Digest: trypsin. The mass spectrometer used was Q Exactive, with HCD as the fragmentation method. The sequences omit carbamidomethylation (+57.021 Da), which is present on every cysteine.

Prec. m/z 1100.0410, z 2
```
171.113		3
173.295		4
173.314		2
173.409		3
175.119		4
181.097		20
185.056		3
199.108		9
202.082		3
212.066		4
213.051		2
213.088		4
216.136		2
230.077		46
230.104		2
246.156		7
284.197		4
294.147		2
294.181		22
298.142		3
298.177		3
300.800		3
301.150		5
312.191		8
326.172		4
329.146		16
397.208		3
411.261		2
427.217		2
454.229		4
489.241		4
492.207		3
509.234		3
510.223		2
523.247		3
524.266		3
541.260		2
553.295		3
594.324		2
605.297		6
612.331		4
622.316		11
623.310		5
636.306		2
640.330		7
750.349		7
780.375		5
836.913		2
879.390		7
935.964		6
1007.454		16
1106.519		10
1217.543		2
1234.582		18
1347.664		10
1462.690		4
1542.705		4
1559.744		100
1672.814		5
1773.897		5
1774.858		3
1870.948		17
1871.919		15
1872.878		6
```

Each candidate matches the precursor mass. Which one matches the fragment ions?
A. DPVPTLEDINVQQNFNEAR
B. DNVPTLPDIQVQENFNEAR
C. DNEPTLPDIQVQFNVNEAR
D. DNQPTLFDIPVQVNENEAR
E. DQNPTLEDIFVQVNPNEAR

DNVPTLPDIQVQENFNEAR, choice B. b and y ions matched in the spectrum: 6 for A, 19 for B, 4 for C, 4 for D and 3 for E.

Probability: 99%
Matched peaks:
175.119  y1
246.156  y2
489.241  y4
636.306  y5
750.349  y6
879.390  y7
1007.454  y8
1106.519  y9
1234.582  y10
1347.664  y11
1462.690  y12
1559.744  y13
780.375  y13^2+
1672.814  y14
836.913  y14^2+
935.964  y16^2+
230.077  b2
329.146  b3
640.330  b6
1217.543  y10-NH3
1542.705  y13-NH3
212.066  b2-H2O
213.051  b2-NH3
509.234  b5-H2O
510.223  b5-NH3
622.316  b6-H2O
623.310  b6-NH3
202.082  a2
301.150  a3
612.331  a6
171.113  internal-PT-CO
181.097  internal-PT-H2O
199.108  internal-PT
213.088  internal-PD
294.181  internal-PTL-H2O
298.177  internal-VPT
312.191  internal-PTL
326.172  internal-LPD
411.261  internal-VPTL
427.217  internal-TLPD
454.229  internal-PDIQ
553.295  internal-PDIQV